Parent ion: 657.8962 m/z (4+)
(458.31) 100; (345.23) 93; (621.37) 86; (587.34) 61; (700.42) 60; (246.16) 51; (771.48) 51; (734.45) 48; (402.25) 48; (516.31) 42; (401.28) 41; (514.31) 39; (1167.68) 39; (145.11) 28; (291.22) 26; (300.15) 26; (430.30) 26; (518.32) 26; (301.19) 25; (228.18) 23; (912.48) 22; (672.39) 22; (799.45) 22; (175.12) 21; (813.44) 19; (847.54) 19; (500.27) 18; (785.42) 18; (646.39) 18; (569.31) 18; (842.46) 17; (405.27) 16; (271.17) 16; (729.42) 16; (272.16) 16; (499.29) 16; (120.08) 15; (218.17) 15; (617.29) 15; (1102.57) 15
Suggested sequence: (+144.10)-TVIYLLVDEK(+144.10)PAGAVALADIIR
Confidence in the match: 0.99
PTMs: an iTRAQ 4-plex tag on the N-terminus and an iTRAQ 4-plex tag on K10
Calculated monoisotopic mass: 2627.5506 Da
Cleavages seen: 11 of 21
From protein: Copper-translocating P-type ATPase (AFE_2439, B7J6X9)
Species: Acidithiobacillus ferrooxidans
Fragment assignments:
175.12: y_1+
218.17: a_1+
246.16: b_1+
271.17: y_2-NH3+
300.15: LAD internal
345.23: b_2+
401.28: y_3+
402.25: EK(+144.10) internal
458.31: b_3+
499.29: y_4-NH3+
516.31: y_4+
587.34: y_5+
621.37: b_4+
734.45: b_5+
771.48: y_7+
847.54: b_6+

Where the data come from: The sample was taken from Acidithiobacillus ferrooxidans ATCC 53993. Recorded for this sample: strain: ATCC 53993; material: cells; itraq mix: control (114), adapted to 100 mM CdSO4 (115), 60 min shock in 75 mM CdSO4 (116). Protease for the digest: trypsin. Acquisition was done on TripleTOF 5600.